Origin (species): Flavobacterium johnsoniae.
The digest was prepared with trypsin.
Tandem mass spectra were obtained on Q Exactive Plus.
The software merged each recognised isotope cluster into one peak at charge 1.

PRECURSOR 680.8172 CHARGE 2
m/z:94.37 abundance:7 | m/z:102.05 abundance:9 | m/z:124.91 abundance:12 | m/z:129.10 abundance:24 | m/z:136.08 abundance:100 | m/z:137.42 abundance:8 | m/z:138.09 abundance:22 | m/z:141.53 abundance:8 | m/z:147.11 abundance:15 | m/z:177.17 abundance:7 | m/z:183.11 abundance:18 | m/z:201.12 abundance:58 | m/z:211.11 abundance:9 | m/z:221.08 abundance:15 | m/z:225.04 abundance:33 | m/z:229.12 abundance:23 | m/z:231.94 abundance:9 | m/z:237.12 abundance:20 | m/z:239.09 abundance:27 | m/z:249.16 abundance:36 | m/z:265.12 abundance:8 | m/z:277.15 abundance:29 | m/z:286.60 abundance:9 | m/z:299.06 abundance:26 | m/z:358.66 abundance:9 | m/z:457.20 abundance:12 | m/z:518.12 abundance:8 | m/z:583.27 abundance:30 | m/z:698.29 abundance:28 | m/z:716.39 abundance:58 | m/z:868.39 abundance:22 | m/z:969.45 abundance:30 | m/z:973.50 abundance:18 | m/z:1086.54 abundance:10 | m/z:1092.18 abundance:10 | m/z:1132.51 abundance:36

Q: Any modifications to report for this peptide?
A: Yes; deamidation on N7.

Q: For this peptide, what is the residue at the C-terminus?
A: K = lysine.

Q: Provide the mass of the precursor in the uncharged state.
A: With 1.00728 as the proton mass, (m/z − 1.00728) × 2 = 1359.620 Da.

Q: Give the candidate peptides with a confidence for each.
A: EVYTGLN(deam)YGTDK
Confidence: 99%
Could also be: none close

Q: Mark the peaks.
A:
147.11 → y1
583.27 → y5
698.29 → y6
868.39 → y8
969.45 → y9
1132.51 → y10
229.12 → b2
129.10 → y1-H2O
211.11 → b2-H2O
102.05 → a1
201.12 → a2
237.12 → int. YT-CO
265.12 → int. YT
136.08 → imm. Y

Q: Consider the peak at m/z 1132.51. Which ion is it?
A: The ion at m/z 1132.51 is y10, corresponding to the last 10 residues (YTGLNYGTDK), charge 1+.